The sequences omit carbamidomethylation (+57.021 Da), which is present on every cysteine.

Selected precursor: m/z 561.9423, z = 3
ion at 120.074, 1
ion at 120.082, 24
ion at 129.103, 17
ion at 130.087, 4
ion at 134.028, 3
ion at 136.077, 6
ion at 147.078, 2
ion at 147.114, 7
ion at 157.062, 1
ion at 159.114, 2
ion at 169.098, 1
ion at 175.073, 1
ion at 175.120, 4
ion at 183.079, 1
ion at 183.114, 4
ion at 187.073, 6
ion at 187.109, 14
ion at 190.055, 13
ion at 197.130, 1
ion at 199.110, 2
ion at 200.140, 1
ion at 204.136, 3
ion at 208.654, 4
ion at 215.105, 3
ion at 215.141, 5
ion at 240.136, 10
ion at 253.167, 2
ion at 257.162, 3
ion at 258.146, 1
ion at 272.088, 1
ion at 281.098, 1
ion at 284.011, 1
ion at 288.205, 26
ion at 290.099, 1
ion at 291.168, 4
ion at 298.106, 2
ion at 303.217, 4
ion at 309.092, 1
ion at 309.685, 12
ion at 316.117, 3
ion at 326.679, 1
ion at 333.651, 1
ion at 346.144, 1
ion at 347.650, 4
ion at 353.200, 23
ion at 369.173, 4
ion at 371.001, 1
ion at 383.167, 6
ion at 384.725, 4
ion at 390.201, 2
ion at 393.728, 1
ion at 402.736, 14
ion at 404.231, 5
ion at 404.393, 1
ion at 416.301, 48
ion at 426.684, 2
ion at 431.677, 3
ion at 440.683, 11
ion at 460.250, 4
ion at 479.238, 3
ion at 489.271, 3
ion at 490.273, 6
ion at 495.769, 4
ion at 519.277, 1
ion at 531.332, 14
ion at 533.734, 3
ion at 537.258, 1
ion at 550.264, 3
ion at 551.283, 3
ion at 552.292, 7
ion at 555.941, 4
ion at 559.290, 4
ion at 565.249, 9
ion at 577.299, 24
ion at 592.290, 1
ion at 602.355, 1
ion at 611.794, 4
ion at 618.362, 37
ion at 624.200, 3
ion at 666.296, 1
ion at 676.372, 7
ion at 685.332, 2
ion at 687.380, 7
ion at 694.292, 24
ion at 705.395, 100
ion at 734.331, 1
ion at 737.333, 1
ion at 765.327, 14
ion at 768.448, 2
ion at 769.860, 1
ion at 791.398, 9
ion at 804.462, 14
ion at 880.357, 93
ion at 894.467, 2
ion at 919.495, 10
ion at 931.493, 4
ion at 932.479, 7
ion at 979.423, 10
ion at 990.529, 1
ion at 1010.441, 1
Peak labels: 147.114: y1+ | 303.217: y2+ | 416.301: y3+ | 208.654: y3++ | 531.332: y4+ | 618.362: y5+ | 309.685: y5++ | 705.395: y6+ | 353.200: y6++ | 804.462: y7+ | 402.736: y7++ | 919.495: y8+ | 460.250: y8++ | 990.529: y9+ | 495.769: y9++ | 258.146: b2+ | 565.249: b4+ | 694.292: b5+ | 347.650: b5++ | 765.327: b6+ | 383.167: b6++ | 880.357: b7+ | 440.683: b7++ | 979.423: b8+ | 533.734: b9++ | 129.103: y1-H2O+ | 130.087: y1-NH3+ | 200.140: y3-NH3++ | 257.162: y4-H2O++ | 687.380: y6-H2O+ | 393.728: y7-H2O++ | 551.283: y10-H2O++ | 240.136: b2-H2O+ | 431.677: b7-H2O++ | 666.296: a5+ | 737.333: a6+ | 555.941: parent-H2O+++ | 147.078: int. SS-CO | 157.062: int. SS-H2O | 159.114: int. VS-CO | 169.098: int. VS-H2O | 175.073: int. SS | 187.073: int. AD | 187.109: int. VS | 215.105: int. DV | 272.088: int. SSD-H2O | 290.099: int. SSD | 298.106: int. EAD-H2O | 316.117: int. EAD | 120.082: imm. F
Candidates: {"[Acetyl]-SKFCEADVSSDLRK": 0.99}
Monoisotopic mass: 1682.7934 Da | Error: +6.9 ppm | Matched intensity: 75% | Bond coverage: 11 of 13 | Observed mass: 1682.805 Da

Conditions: Sample species: Homo sapiens. The proteins were cleaved with trypsin. The experiment used HCD for fragmentation.